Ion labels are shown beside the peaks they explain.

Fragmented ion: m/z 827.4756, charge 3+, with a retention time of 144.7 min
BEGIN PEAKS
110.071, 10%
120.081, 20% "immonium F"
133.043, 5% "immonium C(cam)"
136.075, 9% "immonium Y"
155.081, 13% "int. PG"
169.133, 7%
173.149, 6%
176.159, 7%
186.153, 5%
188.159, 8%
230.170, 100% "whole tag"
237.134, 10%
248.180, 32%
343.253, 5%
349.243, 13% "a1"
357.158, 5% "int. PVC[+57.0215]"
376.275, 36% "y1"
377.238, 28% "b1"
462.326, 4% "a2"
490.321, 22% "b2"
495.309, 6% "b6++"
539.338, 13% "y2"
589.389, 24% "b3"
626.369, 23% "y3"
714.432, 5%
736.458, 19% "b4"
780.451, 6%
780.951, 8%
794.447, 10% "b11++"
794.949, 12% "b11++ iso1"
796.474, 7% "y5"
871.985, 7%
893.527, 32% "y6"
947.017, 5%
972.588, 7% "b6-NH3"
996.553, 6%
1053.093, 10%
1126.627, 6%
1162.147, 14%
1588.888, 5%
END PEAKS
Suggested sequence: [+229.1629]-FLVFPRPVC[+57.0215]LEPGISYK[+229.1629] (prob. 99%)
Modifications: a TMT 6/10/11-plex tag on the N-terminus, carbamidomethylation on C9 and a TMT 6/10/11-plex tag on K17 | Precursor mass error: -0.7 ppm | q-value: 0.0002 | Protein's organism: Mus musculus | Measured neutral mass: 2479.405 Da | Order not fixed by the main ion series: P5-R6, P7-E11, G13-I14

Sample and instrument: The material is from Mus musculus. Sample details: material: primary lung fibroblasts; tmt channels: control, hypoosmotic, hyperosmotic, low temperature, high temperature (duplicates) mixed in one run. Protease used: trypsin. MS2 spectra: HCD, acquired on Q Exactive.